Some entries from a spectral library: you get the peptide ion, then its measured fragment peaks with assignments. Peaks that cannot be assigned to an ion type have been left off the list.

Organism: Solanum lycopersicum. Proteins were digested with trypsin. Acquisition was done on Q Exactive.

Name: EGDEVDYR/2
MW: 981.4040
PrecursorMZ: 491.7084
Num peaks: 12
136.08 219 imm Y
169.06 191 b_2-H2O
175.12 288 y_1
217.08 71 int. DE-CO
245.08 199 int. DE
284.09 221 b_3-H2O
302.10 56 b_3
321.15 66 y_2-NH3
338.18 999 y_2
453.21 410 y_3
552.28 103 y_4
681.32 82 y_5
Reliability: almost certain, 99%

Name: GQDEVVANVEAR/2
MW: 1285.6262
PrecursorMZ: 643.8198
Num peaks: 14
169.06 144 b_2-NH3
175.12 304 y_1
186.09 322 b_2
245.08 92 int. DE
246.16 332 y_2
284.09 110 b_3-NH3
301.12 98 b_3
344.14 77 int. DEV
588.31 103 y_5
659.35 579 y_6
758.41 999 y_7
857.48 513 y_8
986.52 125 y_9
1101.56 370 y_10
Reliability: almost certain, 99%

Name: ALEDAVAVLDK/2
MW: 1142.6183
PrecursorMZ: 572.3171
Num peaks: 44
129.10 128 y_1-H2O
130.09 67 y_1-NH3
143.12 44 int. AV-CO
147.11 134 y_1
157.13 999 a_2
171.11 84 int. AV
185.13 421 b_2
187.07 11 int. DA
201.12 19 int. LD-CO
213.16 11 int. VL
215.14 82 int. LE-CO
217.08 11 int. ED-CO
227.07 16 int. ED-H2O
229.12 14 int. LD
242.15 53 int. AVA
243.13 58 int. LE
244.13 13 y_2-H2O
245.08 33 int. ED
262.14 175 y_2
270.18 18 int. VAV
284.20 11 int. AVL
286.14 62 int. DAV
298.10 19 int. EDA-H2O
314.17 11 b_3
316.11 56 int. EDA
341.22 15 int. AVAV
357.18 125 int. DAVA
357.22 14 y_3-H2O
375.22 247 y_3
399.22 31 int. AVLD
415.18 50 int. EDAV
429.20 15 b_4
474.29 164 y_4
482.22 12 b_5-H2O
500.24 16 b_5
545.33 252 y_5
599.30 12 b_6
644.40 115 y_6
715.43 139 y_7
830.46 226 y_8
941.49 60 y_9-H2O
959.51 330 y_9
969.52 18 a_10
997.52 12 b_10
Reliability: almost certain, 99%

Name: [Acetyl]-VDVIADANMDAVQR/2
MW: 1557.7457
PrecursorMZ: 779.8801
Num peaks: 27
114.09 31 a_1
142.09 111 b_1
157.13 39 int. IA-CO
175.12 215 y_1
185.13 30 int. IA
185.17 29 int. VI-CO
187.11 139 int. DV-CO
213.16 29 int. VI
215.10 26 int. DV
257.11 376 b_2
284.20 38 int. VIA
286.15 28 y_2-NH3
303.18 55 y_2
328.19 354 a_3
356.18 999 b_3
402.25 53 y_3
469.27 230 b_4
473.28 280 y_4
540.30 36 b_5
588.31 135 y_5
719.35 53 y_6
833.39 202 y_7
904.43 409 y_8
1019.46 451 y_9
1073.46 97 y_10-NH3
1090.49 882 y_10
1203.58 278 y_11
Reliability: almost certain, 99%

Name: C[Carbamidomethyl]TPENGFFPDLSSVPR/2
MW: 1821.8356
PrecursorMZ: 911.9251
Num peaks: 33
120.08 74 imm F
133.04 20 a_1
175.12 92 y_1
199.11 107 int. TP
217.14 122 int. FP-CO
227.10 211 int. PE
234.09 237 a_2
245.13 28 int. FP
255.14 58 y_2-NH3
262.09 138 b_2
272.17 150 y_2
319.14 62 int. NGF
341.15 182 int. PEN
371.24 26 y_3
398.17 76 int. PENG
458.27 27 y_4
545.31 95 y_5
642.22 28 b_6-NH3
658.39 282 y_6
692.31 21 int. PENGFF
772.38 20 y_14-H2O^2
772.88 97 y_14-NH3^2
781.39 152 y_14^2
870.47 999 y_8
1017.54 561 y_9
1164.61 231 y_10
1165.62 253 y_10+i
1221.63 326 y_11
1318.64 26 y_12-NH3
1335.67 302 y_12
1464.73 95 y_13
1544.75 50 y_14-NH3
1561.77 374 y_14
Reliability: almost certain, 99%

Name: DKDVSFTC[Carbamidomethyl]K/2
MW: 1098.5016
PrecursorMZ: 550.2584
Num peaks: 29
120.08 45 imm F
129.10 999 y_1-H2O
130.09 93 y_1-NH3
133.04 76 imm C(cam)
147.11 153 y_1
187.11 22 int. VS
226.12 330 b_2-H2O
227.10 35 b_2-NH3
244.13 123 b_2
262.09 76 int. TC[Carbamidomethyl]
289.13 42 y_2-H2O
307.14 348 y_2
318.15 24 int. SFT-H2O
336.15 29 int. SFT
341.15 95 b_3-H2O
342.13 26 b_3-NH3
359.16 219 b_3
390.18 41 y_3-H2O
408.19 322 y_3
440.21 25 b_4-H2O
458.23 41 b_4
492.74 38 y_8^2
541.26 27 parent-H2O^2
555.26 142 y_4
642.29 416 y_5
723.36 23 y_6-H2O
741.36 256 y_6
838.38 27 y_7-H2O
856.39 547 y_7
Reliability: almost certain, 99%